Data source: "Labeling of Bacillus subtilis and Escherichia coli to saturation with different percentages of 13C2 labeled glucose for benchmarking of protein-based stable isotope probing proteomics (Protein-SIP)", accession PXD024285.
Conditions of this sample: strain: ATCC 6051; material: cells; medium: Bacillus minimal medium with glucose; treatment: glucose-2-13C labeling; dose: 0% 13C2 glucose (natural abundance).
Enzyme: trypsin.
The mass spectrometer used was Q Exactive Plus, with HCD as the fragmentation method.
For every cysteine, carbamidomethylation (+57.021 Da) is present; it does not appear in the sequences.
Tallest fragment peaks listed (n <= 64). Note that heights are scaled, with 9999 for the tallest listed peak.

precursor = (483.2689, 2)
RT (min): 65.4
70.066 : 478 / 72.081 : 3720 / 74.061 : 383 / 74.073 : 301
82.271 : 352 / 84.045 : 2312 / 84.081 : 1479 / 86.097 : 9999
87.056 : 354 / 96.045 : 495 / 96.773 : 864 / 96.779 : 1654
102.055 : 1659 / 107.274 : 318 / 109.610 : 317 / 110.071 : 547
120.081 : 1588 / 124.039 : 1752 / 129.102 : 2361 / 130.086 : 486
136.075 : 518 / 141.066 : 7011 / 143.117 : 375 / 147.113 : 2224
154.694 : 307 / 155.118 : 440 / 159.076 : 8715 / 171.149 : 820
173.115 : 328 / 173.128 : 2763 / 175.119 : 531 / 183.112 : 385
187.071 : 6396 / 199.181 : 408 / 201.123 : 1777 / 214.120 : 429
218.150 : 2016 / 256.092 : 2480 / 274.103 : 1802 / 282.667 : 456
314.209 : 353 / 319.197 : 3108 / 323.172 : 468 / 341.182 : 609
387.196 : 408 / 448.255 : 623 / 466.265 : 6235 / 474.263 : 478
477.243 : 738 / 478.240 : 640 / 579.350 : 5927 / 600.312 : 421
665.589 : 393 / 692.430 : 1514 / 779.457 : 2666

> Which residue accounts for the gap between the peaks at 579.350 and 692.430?
The spacing of 113.080 matches leucine or isoleucine (L/I), whose residue mass is 113.084.

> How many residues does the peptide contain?
The peptide is 9 residues long.

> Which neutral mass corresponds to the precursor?
964.523 Da, where the mass equals 2 times (m/z − 1.00728).

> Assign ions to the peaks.
147.113 y1, 218.150 y2, 319.197 y3, 466.265 y4, 579.350 y5, 692.430 y6, 187.071 b2, 274.103 b3, 129.102 y1-H2O, 130.086 y1-NH3, 201.123 y2-NH3, 448.255 y4-H2O, 256.092 b3-H2O, 159.076 a2, 474.263 precursor-H2O++, 314.209 int(SLI), 74.061 immonium T, 84.045 immonium E-H2O, 84.081 immonium K-NH3, 86.097 immonium L/I, 102.055 immonium E, 120.081 immonium F

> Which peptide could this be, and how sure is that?
GESLIFTAK (prob. 98%)

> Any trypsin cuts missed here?
None.

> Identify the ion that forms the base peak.
The peak at m/z 86.097 is the ion immonium L/I, which here means the immonium ion of leucine or isoleucine.